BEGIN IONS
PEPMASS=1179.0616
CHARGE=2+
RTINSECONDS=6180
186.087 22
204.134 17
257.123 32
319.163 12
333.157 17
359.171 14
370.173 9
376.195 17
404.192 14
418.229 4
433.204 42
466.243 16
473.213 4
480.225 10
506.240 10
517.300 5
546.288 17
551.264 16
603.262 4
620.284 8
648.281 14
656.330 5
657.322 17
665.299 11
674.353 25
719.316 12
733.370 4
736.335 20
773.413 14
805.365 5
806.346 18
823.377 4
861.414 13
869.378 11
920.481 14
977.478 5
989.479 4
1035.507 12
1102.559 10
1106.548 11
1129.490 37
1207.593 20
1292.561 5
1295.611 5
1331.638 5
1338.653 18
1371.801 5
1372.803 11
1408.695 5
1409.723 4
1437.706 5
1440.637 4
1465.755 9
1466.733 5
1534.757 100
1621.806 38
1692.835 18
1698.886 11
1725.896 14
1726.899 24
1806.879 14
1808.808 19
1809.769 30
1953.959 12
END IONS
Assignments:
204.13 → y2
319.16 → y3
433.20 → y5
546.29 → y6
674.35 → y7
773.41 → y8
920.48 → y9
1035.51 → y10
1106.55 → y11
1207.59 → y12
1338.65 → y13
1437.71 → y14
1534.76 → y15
1621.81 → y16
1692.84 → y17
1806.88 → y18
1953.96 → y19
977.48 → y19^2
186.09 → b2
257.12 → b3
404.19 → b4
551.26 → b5
665.30 → b6
736.34 → b7
823.38 → b8
656.33 → y7-H2O
657.32 → y7-NH3
648.28 → b6-NH3
719.32 → b7-NH3
805.37 → b8-H2O
806.35 → b8-NH3
333.16 → internal NAF
370.17 → internal NASP
480.23 → internal NAFF
Matches:
1. ANAFFNASPVMTADFVQIGGDGK - 99%
Mods: none | Elemental formula: C105H157N27O33S | Error: -3.0 ppm | Share of listed intensity explained: 66% | Bond coverage: 19 of 22 | Precursor neutral mass: 2356.109 Da | Stretches of unproven order: A1-N2, G22-K23

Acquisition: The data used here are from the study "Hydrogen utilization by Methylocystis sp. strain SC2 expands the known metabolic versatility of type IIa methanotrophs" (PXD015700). Sample organism: Methylocystis hydrogenophila. Recorded for this sample: strain: SC2; material: cells. The sample was digested using trypsin. Analysis was carried out on Q Exactive.